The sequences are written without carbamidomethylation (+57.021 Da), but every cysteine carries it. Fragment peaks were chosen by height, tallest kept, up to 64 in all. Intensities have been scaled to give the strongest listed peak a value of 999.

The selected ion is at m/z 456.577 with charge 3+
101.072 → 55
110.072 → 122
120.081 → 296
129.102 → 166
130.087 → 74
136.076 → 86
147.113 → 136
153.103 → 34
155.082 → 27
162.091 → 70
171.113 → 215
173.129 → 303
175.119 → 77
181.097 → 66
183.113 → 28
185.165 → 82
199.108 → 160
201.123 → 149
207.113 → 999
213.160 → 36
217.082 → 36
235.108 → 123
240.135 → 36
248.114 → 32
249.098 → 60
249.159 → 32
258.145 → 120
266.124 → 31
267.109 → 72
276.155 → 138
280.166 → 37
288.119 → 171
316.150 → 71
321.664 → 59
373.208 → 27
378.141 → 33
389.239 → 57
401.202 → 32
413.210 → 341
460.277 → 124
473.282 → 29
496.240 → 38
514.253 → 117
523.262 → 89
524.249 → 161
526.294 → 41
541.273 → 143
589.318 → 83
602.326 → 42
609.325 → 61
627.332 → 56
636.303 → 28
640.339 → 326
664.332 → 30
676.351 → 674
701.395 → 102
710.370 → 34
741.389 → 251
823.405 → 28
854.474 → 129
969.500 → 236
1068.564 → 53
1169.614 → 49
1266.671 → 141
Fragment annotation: y(1) +K 147.113, y(2) +E 276.155, y(3) +H 413.210, y(3)++ 207.113, y(4) +Q 541.273, y(5) +V 640.339, y(6) +T 741.389, y(7) +L 854.474, y(8) +D 969.500, y(9) +V 1068.564, y(10) +T 1169.614, y(11) +P 1266.671, b(2) +TP 199.108, b(5) +TVD 514.253, b(6) +L 627.332, y(1)-H2O 129.102, y(1)-NH3 130.087, y(2)-H2O 258.145, y(4)-H2O 523.262, y(4)-NH3 524.249, b(2)-H2O 181.097, b(5)-H2O 496.240, b(6)-H2O 609.325, b(7)-H2O 710.370, a(2) 171.113, internal TV-CO 173.129, internal TV-H2O 183.113, internal TV 201.123, internal HE-H2O 249.098, internal QH 266.124, internal HE 267.109, internal TVD 316.150, immonium Q 101.072, immonium H 110.072
Peptide candidates:
#1 TPTVDLTVQHEK - firm
Mods: none | Formula: C59H98N16O21 | Intensity explained: 67% | From protein: 40S ribosomal proteins S11, putative (Tb10.70.7695, Q38CI4)

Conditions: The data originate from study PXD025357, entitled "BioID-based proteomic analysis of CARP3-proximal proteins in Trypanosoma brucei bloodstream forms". Sample from Trypanosoma brucei. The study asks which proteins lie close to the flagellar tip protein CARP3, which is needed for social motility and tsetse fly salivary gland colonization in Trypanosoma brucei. Sample details: material: cells; time: bloodstream form. Digestion was done with trypsin. Run on Q Exactive. These are deconvoluted peaks, so an ion of higher charge, the precursor included, can appear at its 1+ m/z.